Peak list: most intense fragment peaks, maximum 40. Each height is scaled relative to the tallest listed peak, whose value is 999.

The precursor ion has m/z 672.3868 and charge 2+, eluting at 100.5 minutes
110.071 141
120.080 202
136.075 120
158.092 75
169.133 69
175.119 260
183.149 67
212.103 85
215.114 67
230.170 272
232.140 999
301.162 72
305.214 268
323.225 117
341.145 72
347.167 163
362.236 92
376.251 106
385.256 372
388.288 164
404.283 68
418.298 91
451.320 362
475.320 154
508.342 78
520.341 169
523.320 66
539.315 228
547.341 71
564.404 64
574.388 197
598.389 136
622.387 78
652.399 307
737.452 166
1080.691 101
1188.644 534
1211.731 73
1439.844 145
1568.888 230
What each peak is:
120.080,immonium F
136.075,immonium Y
158.092,y1-NH3
175.119,y1
215.114,y2-NH3
232.140,y2
305.214,intact tag
347.167,y3
362.236,b1
475.320,b2
574.388,b3
737.452,b4
Proposed peptide: (+304.21)-GLVYIFN(+0.98)GR
ID confidence: 99%
Not ruled out: none
Modified residues: a TMTpro tag on the N-terminus and deamidation on N7
Precursor error: +1.5 ppm
Intensity explained: 39%
Cleavages seen: 7 of 8
Order not fixed by the main ion series: I5-F6

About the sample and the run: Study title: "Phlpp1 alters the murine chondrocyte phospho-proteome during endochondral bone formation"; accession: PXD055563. The sample material stems from Mus musculus. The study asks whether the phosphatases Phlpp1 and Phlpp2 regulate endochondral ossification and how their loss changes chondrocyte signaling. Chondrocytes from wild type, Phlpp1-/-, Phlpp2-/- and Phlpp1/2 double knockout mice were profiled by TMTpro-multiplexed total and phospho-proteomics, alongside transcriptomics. The digestion used trypsin. Run on Orbitrap Fusion Lumos.